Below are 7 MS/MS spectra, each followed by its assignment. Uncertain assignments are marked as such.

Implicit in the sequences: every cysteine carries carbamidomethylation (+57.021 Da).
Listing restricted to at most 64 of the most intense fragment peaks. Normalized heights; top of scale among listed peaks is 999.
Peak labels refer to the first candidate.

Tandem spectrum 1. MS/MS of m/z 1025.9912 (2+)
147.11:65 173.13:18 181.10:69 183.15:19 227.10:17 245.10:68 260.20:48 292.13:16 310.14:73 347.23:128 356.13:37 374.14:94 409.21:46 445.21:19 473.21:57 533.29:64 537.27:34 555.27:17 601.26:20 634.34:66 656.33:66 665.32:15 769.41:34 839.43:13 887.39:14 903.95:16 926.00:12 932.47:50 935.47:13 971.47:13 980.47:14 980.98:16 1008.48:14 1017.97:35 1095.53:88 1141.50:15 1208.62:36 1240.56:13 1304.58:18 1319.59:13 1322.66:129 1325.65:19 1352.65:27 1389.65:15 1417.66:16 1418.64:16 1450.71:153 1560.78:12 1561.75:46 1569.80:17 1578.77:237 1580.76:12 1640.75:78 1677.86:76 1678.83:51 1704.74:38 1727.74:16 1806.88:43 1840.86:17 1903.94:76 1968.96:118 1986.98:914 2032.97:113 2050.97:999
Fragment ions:
ion	m/z
precursor+	2050.97
y(13)+	1578.77
y(12)+	1450.71
y(11)+	1322.66
y(3)+	347.23
b(3)+	374.14
y(9)+	1095.53
b(14)-CH4SO+	1640.75
y(14)+	1677.86
y(16)+	1903.94
b(3)-CH4SO+	310.14
b(2)-CH4SO+	181.10
b(2)+	245.10
y(6)+	656.33
y(1)+	147.11
b(4)+	473.21
y(8)+	932.47
y(2)+	260.20
b(4)-CH4SO+	409.21
y(13)-NH3+	1561.75
y(15)+	1806.88
b(14)+	1704.74
b(3)-H2O+	356.13
y(10)+	1208.62
y(5)-H2O+	537.27
y(7)+	769.41
b(5)+	601.26
a(4)+	445.21
y(5)+	555.27
y(15)++	903.95
y(14)++	839.43
y(13)-H2O+	1560.78
Likeliest peptide: M[+15.9949]PEVQQNIYYITGESLK with a sodium ion in place of a proton (+21.982 Da) (unlocalised) (very likely)

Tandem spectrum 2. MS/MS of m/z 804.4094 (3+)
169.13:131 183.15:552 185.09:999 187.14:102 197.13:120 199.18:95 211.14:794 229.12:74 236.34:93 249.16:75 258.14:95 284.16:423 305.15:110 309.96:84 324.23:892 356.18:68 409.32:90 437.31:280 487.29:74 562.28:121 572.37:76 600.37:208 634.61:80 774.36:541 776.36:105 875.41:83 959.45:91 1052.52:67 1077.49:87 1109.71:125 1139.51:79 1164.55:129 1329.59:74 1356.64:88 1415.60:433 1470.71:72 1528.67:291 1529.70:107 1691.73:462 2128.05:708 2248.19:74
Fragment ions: none
Likeliest peptide: not identified

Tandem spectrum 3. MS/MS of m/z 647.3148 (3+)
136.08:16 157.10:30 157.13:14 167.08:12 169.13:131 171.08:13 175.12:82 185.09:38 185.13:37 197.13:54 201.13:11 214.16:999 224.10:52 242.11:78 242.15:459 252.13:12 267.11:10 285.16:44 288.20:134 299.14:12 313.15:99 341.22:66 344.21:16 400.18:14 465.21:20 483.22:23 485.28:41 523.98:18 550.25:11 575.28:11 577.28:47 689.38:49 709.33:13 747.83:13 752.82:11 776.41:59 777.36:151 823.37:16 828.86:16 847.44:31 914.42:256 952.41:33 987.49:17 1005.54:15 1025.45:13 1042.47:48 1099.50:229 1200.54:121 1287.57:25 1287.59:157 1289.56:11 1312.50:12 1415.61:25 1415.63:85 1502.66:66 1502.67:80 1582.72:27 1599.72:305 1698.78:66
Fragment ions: none
Likeliest peptide: unassigned

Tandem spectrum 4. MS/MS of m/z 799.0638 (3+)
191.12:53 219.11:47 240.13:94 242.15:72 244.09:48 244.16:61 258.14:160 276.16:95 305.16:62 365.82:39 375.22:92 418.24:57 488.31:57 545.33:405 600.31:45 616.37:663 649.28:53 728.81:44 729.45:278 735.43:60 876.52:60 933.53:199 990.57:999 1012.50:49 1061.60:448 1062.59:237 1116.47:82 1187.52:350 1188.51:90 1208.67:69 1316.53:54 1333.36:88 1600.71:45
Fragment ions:
ion	m/z
y(10)+	990.57
y(6)+	616.37
y(11)+	1061.60
y(5)+	545.33
b(12)+	1187.52
y(7)+	729.45
y(9)+	933.53
b(2)+	258.14
y(2)+	276.16
b(2)-H2O+	240.13
y(3)+	375.22
b(11)+	1116.47
LAG internal	242.15
y(12)+	1208.67
y(8)+	876.52
y(4)+	488.31
AF-CO internal	191.12
N[+0.9840]GA internal	244.09
AF internal	219.11
b(5)+	600.31
Likeliest peptide: EKINDTN[+0.9840]GAGDAFAGGFLAGLVEK (likely); or EKIN[+0.9840]DTNGAGDAFAGGFLAGLVEK (long shot)

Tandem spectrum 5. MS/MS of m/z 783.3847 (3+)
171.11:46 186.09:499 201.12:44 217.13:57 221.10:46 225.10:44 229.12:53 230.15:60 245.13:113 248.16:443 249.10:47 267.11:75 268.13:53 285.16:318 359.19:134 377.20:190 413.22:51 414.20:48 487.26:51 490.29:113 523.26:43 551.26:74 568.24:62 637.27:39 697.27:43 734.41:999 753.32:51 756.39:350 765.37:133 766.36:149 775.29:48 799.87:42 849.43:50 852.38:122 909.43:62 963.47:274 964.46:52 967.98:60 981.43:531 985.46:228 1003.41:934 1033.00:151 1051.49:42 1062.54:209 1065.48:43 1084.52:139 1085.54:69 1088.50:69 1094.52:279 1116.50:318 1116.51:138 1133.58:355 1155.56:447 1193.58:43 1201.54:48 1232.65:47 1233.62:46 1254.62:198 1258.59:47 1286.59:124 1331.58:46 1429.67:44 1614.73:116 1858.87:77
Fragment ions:
ion	m/z
y(6)+	734.41
b(9)+	1003.41
b(2)+	186.09
y(2)+	248.16
y(10)+	1133.58
b(3)+	285.16
b(10)+	1116.50
y(8)+	963.47
y(9)+	1062.54
y(3)+	377.20
y(3)-H2O+	359.19
b(12)+	1286.59
b(8)+	852.38
b(15)+	1614.73
PF internal	245.13
y(4)+	490.29
b(17)+	1858.87
EH internal	267.11
b(5)+	551.26
a(10)+	1088.50
y(17)++	967.98
y(2)-H2O+	230.15
PF-CO internal	217.13
VE internal	229.12
b(3)-NH3+	268.13
PFIE internal	487.26
b(7)+	753.32
y(7)+	849.43
b(4)+	414.20
EH-H2O internal	249.10
y(11)+	1232.65
AV internal	171.11
HS internal	225.10
VE-CO internal	201.12
y(9)-NH3++	523.26
Likeliest peptide: NAVEHSDVEIVAVNDPFIETK and a sodium ion in place of a proton (+21.982 Da), position not fixed by the fragments (very likely)

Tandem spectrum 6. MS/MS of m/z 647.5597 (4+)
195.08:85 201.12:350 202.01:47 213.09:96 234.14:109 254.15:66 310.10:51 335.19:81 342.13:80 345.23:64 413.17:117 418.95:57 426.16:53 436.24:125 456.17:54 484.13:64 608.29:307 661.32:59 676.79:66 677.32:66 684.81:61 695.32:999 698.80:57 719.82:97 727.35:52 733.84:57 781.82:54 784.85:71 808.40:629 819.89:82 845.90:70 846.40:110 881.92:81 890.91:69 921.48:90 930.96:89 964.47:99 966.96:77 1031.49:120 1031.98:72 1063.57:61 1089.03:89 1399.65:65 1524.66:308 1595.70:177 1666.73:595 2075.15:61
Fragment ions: none
Likeliest peptide: none found

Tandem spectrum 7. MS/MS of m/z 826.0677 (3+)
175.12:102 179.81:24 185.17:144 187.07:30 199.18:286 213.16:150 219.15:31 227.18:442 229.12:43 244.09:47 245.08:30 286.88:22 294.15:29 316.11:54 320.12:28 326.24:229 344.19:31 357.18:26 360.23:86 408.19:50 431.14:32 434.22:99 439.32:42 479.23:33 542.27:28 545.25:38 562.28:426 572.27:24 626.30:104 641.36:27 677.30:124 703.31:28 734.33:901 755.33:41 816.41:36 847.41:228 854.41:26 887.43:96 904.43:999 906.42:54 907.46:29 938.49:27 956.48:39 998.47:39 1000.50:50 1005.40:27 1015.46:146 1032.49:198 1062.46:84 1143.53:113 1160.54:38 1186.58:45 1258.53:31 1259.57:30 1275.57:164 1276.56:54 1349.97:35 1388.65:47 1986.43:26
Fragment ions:
ion	m/z
y(8)+	904.43
y(6)+	734.33
b(2)+	227.18
y(4)+	562.28
a(2)+	199.18
b(3)+	326.24
y(7)+	847.41
y(9)+	1032.49
y(11)+	1275.57
LV internal	213.16
y(9)-NH3+	1015.46
LV-CO internal	185.17
y(5)+	677.30
y(10)-NH3+	1143.53
y(1)+	175.12
y(3)+	434.22
DEA internal	316.11
y(12)+	1388.65
DQ internal	244.09
ID internal	229.12
b(4)+	439.32
b(9)+	956.48
y(10)+	1160.54
y(4)-NH3+	545.25
DEAD internal	431.14
AD internal	187.07
DE internal	245.08
b(9)-H2O+	938.49
LDQ internal	357.18
y(10)-NH3++	572.27
Likeliest peptide: LLVIDEADSMLDQQGLGDQCVR as its M+1 isotope (near certain)
Mods: only the fixed ones
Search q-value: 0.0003
Residues the ladder does not order: D5-S9, C20-V21

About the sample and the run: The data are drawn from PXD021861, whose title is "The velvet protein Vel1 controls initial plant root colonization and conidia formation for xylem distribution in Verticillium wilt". Organism: Verticillium dahliae JR2. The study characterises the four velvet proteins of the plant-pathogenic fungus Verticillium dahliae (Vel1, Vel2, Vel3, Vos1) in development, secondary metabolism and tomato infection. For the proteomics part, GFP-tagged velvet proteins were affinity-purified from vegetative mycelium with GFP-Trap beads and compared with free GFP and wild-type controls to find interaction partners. The enzyme used for digestion was trypsin. Data acquired on Q Exactive HF. Processing: isotope clusters collapsed and converted to charge 1; other peaks left as measured.